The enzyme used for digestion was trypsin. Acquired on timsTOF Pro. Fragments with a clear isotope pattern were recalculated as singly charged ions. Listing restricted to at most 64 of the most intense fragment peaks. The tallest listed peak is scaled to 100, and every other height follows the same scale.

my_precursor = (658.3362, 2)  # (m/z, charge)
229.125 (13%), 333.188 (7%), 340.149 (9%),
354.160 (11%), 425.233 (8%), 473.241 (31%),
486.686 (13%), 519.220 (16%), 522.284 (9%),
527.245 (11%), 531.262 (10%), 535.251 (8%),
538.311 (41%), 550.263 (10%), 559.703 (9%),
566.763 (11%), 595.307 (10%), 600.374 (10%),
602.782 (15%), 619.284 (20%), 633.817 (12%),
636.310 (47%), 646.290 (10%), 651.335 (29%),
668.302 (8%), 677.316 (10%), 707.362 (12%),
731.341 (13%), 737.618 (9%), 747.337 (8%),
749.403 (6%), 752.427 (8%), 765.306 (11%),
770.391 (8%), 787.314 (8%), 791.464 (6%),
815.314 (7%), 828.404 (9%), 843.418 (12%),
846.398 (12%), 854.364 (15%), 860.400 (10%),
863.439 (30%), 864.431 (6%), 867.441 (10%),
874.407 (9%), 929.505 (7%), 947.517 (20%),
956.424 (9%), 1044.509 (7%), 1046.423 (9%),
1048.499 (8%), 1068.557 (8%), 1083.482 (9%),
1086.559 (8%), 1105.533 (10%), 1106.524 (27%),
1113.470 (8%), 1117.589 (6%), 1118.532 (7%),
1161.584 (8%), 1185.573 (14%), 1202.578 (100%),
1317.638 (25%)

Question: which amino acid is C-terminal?
R, that is, arginine.

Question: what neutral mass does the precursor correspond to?
Neutral mass: 1314.658 Da; formula: (m/z − 1.00728) × 2.

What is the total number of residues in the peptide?
Its length is 12 residues.

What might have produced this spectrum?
{"IPGGQNIYSNPR": "99%"}

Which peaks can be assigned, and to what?
1202.578 y11 | 636.310 y5 | 473.241 y4 | 863.439 y7 | 619.284 y5-NH3 | 1185.573 y11-NH3 | 846.398 y7-NH3 | 1105.533 y10 | 550.263 b6-NH3 | 1048.499 y9 | 1044.509 b10 | 749.403 y6